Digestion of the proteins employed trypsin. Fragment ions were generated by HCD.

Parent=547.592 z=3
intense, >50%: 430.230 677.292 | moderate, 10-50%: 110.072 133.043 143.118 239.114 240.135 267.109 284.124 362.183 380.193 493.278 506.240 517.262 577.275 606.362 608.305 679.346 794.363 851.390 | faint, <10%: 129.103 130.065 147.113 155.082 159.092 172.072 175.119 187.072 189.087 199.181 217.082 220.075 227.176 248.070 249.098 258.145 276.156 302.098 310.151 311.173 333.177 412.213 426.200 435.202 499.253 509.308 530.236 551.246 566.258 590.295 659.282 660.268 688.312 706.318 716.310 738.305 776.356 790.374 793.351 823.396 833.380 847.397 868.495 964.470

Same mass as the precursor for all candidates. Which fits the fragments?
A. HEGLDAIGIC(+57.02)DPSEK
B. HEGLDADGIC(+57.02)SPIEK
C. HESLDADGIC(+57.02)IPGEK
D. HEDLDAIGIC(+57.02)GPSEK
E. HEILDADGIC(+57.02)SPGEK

Answer: E, HEILDADGIC(+57.02)SPGEK. b and y ions that find a matching peak: 3 for A, 4 for B, 5 for C, 11 for D and 17 for E.

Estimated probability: 0.99
Fragment ions: 677.292 [y6]; 430.230 [y4]; 851.390 [b8]; 608.305 [b5]; 517.262 [y5]; 267.109 [b2]; 679.346 [b6]; 380.193 [b3]; 493.278 [b4]; 284.124 [internal-PGE]; 110.072 [imm H]; 133.043 [imm C(cam)]; 239.114 [a2]; 362.183 [b3-H2O]; 794.363 [b7]; 187.072 [internal-DA]; 847.397 [y8]; 660.268 [y6-NH3]; 227.176 [internal-IL]; 199.181 [internal-IL-CO]; 333.177 [y3]; 147.113 [y1]; 659.282 [y6-H2O]; 833.380 [b8-H2O]; 248.070 [internal-C(+57.02)S]; 776.356 [b7-H2O]; 258.145 [y2-H2O]; 276.156 [y2]; 590.295 [b5-H2O]; 129.103 [y1-H2O]; 964.470 [b9]; 499.253 [y5-H2O]; 790.374 [y7]; 220.075 [internal-C(+57.02)S-CO]; 249.098 [b2-H2O]; 823.396 [a8]; 302.098 [internal-DAD]; 155.082 [internal-PG]; 426.200 [b8^2]